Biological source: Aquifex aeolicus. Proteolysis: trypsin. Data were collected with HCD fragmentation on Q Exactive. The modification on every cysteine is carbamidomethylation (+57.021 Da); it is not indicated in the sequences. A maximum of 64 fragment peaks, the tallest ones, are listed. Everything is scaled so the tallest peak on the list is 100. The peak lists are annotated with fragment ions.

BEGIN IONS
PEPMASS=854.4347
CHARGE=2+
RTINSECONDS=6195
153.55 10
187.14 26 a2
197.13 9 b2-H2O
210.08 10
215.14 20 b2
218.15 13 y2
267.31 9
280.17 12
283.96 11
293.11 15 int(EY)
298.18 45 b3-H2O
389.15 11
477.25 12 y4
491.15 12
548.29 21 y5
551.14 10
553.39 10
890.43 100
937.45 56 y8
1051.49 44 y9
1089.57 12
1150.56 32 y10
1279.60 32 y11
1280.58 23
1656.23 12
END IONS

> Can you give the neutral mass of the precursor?
Evaluating 2 × (m/z − 1.00728) gives 1706.855 Da.

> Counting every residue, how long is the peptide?
Residues: 15.

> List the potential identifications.
LTTIEVNPEYAQMAK
How sure: almost certain

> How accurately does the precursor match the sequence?
The computed m/z is 854.4347; the error is therefore 0.0 ppm.

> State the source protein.
O-methyltransferase (omt, O67476), residues 86 to 100.

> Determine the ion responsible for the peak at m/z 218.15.
Peak at m/z 218.15, assigned y2: the last 2 residues (AK), charge 1+.